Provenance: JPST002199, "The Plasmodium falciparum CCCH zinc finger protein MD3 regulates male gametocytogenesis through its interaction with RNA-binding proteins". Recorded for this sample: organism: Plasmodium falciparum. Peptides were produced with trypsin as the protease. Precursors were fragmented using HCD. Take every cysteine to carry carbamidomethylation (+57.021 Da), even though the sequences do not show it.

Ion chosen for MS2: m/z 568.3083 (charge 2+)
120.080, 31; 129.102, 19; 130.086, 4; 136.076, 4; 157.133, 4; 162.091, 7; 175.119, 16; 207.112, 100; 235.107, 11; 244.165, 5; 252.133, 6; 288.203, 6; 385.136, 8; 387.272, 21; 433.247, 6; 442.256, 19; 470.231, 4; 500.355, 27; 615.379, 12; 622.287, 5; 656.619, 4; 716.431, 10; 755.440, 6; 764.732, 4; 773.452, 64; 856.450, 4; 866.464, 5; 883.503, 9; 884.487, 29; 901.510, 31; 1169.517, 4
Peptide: SFQGTDIVIR, 99%
PTMs: none; Calculated monoisotopic mass: 1134.6033 Da; Precursor mass error: -1.1 ppm; Intensity explained: 81%; Backbone bonds with an ion: 8 of 9; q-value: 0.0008; Neutral mass: 1134.602 Da; Termini: one end was not made by the enzyme
Matched peaks: 175.119 -> y1 +R; 288.203 -> y2 +I; 387.272 -> y3 +V; 500.355 -> y4 +I; 615.379 -> y5 +D; 716.431 -> y6 +T; 773.452 -> y7 +G; 901.510 -> y8 +Q; 235.107 -> b2 +SF; 755.440 -> y7-H2O; 883.503 -> y8-H2O; 884.487 -> y8-NH3; 442.256 -> y8-H2O++; 207.112 -> a2; 120.080 -> immonium F